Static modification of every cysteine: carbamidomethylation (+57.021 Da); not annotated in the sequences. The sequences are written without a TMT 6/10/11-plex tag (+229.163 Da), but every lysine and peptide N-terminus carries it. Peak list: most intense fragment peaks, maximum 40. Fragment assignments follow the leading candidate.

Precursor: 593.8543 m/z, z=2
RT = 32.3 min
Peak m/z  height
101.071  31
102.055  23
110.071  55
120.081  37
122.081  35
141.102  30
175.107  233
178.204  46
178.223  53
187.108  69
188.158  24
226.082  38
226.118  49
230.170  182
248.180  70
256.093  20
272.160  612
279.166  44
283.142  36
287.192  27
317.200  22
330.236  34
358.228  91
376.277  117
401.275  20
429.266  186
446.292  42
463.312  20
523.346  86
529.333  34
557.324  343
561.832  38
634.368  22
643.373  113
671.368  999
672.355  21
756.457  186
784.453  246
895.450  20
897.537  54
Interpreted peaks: 358.23 is b1 +Q, 429.27 is b2 +A, 557.32 is b3 +Q, 671.37 is b4 +N, 784.45 is b5 +I, 330.24 is a1, 401.28 is a2, 529.33 is a3, 643.37 is a4, 756.46 is a5, 101.07 is immonium Q, 230.17 is whole tag
Call: QAQNIVTLA, probability 90%
Mass error: +1.7 ppm | Matched intensity: 56% | Backbone bonds with an ion: 5 of 8 | Termini: one end was not made by the enzyme

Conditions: Biological source: Mus musculus. The sample: run type: fraction series; material: soleus muscle. Proteolysis was carried out with trypsin. The peptide ions were fragmented by HCD; the mass spectrometer was LTQ Orbitrap Elite.